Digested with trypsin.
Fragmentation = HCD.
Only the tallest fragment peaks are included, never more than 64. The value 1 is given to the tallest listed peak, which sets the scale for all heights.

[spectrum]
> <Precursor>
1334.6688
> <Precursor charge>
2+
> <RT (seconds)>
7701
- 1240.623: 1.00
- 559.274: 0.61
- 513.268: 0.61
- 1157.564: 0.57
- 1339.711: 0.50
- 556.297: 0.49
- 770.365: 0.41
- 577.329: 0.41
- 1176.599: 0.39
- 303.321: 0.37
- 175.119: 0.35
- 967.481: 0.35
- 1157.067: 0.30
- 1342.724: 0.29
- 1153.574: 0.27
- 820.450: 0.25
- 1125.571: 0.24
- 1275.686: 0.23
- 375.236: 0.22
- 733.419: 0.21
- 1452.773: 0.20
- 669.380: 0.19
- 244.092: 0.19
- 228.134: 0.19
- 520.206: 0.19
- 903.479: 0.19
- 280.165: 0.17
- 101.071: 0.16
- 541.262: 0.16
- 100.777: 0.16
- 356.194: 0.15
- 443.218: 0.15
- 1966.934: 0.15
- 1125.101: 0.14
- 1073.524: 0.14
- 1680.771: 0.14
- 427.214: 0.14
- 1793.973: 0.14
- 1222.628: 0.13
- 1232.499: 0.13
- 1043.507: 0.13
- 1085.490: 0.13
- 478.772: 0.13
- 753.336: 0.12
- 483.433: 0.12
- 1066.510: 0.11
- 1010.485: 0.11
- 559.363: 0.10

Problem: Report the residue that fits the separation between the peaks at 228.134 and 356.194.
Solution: The gap comes to 128.060. The residue that fits is glutamine (Q), residue mass 128.059.

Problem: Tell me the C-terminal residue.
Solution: R (arginine).

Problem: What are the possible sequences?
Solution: LNQPSYGDLNNLVSSVM[Oxidation]SGVTTSLR, 99%

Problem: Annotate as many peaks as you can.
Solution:
175.119,y1+
375.236,y3+
577.329,y5+
733.419,y7+
820.450,y8+
967.481,y9+
1153.574,y11+
1240.623,y12+
1339.711,y13+
1452.773,y14+
1793.973,y17+
1157.067,y22++
228.134,b2+
356.194,b3+
1222.628,y12-H2O+
1275.686,y13-CH4SO+
1085.490,b10-NH3+
520.206,internal PSYGD
101.071,immonium Q
1157.564,y22++ 13C